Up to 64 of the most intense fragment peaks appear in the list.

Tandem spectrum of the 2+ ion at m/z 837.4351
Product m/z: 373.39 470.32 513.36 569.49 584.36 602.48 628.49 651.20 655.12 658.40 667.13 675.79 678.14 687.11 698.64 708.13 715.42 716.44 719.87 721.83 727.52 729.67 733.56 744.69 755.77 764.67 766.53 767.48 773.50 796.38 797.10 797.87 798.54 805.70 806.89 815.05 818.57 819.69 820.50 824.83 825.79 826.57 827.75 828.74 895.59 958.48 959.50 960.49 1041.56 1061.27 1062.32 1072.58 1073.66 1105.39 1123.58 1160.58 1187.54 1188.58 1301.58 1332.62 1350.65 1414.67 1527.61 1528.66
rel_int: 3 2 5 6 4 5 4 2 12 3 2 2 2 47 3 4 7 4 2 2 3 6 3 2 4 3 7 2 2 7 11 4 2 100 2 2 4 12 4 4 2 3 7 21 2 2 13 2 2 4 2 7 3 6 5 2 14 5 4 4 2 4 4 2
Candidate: WDGKDIENM(ox)PVLIK
Confidence: very high
Calculated monoisotopic mass: 1672.8494 Da; Intensity explained: 37%; Bond coverage: 10 of 13; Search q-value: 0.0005; Neutral mass: 1672.856 Da
Annotation:
373.39	y3
569.49	y5
959.50	y8
1072.58	y9
1187.54	y10
658.40	y11++
687.11	y12++
715.42	b6
958.48	b8
1105.39	b9
1301.58	b11
1414.67	b12
1527.61	b13
470.32	b4-NH3
584.36	b5-H2O
828.74	parent-H2O++
960.49	y8 iso1
1073.66	y9 iso1
1188.58	y10 iso1
1528.66	b13 iso1

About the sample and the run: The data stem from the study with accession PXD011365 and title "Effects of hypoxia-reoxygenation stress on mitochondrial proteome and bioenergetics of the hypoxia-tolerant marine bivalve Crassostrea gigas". Sample organism: Magallana gigas. Experimental condition: material: gill mitochondria. Protein cleavage by trypsin. Fragmentation was carried out by CID. Fragments were measured at unit resolution, so match them within 0.5 m/z.